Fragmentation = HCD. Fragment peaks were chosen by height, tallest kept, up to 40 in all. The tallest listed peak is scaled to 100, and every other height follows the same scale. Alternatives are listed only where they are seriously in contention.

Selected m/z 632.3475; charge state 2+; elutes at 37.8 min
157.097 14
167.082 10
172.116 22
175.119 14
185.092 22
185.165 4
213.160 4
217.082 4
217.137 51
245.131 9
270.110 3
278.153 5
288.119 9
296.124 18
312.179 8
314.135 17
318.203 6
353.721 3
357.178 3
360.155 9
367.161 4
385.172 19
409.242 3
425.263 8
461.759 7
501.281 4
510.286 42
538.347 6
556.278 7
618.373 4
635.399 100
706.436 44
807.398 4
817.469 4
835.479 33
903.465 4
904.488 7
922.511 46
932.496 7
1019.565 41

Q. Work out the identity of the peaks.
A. 175.12 is y1 +R; 312.18 is y2 +H; 425.26 is y3 +L; 538.35 is y4 +L; 635.40 is y5 +P; 318.20 is y5^2; 706.44 is y6 +A; 353.72 is y6^2; 835.48 is y7 +E; 922.51 is y8 +S; 461.76 is y8^2; 1019.57 is y9 +P; 510.29 is y9^2; 245.13 is b2 +MI; 618.37 is y5-NH3; 817.47 is y7-H2O; 409.24 is y7-H2O^2; 501.28 is y9-H2O^2; 217.14 is a2; 157.10 is int(PS-CO); 167.08 is int(PS-H2O); 185.09 is int(PS); 217.08 is int(SE); 270.11 is int(SEA-H2O); 288.12 is int(SEA); 296.12 is int(PSE-H2O); 314.14 is int(PSE); 385.17 is int(PSEA)

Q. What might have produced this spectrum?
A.
  MIPSEAPLLHR, probability 0.99

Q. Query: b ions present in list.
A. b2.

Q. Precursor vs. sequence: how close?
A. By calculation the m/z is 632.3475, which means an error of -0.1 ppm.

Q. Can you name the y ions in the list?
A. y1, y2, y3, y4, y5, y6, y7, y8 and y9.

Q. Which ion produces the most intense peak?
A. Identity of m/z 635.399: y5 - the last 5 residues (PLLHR), charge 1+.